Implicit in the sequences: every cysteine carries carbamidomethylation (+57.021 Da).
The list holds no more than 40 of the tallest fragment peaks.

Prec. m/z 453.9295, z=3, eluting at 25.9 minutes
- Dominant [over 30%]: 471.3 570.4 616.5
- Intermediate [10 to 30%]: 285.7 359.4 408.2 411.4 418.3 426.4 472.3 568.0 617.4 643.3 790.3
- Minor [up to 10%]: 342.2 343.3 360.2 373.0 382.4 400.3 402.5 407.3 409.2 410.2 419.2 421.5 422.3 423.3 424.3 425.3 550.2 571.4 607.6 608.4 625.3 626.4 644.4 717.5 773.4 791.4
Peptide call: KPAATSSFVARPK (very strong, 99%)
Modifications: none; Error: -0.3 ppm; Intensity explained: 63%; Bond coverage: 6 of 12; Organism: Trypanosoma cruzi; Observed mass: 1358.767 Da; Stretches of unproven order: A3-S7, R11-K13
Peak assignments:
400.3: y3
471.3: y4
570.4: y5
285.7: y5(2+)
717.5: y6
359.4: y6(2+)
568.0: y11(2+)
616.5: y12(2+)
411.4: y12(3+)
643.3: b7
790.3: b8
773.4: b8-17
472.3: y4+i
571.4: y5+i
644.4: b7+i
791.4: b8+i

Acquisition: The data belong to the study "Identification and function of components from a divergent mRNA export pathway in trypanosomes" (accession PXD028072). Species sampled: Trypanosoma cruzi Dm28c. Recorded for this sample: strain: Dm28c; genotype: wild type. The sample was digested using trypsin. Analysis was carried out on LTQ Orbitrap XL ETD. Expect fragment mass errors of up to 0.5 m/z.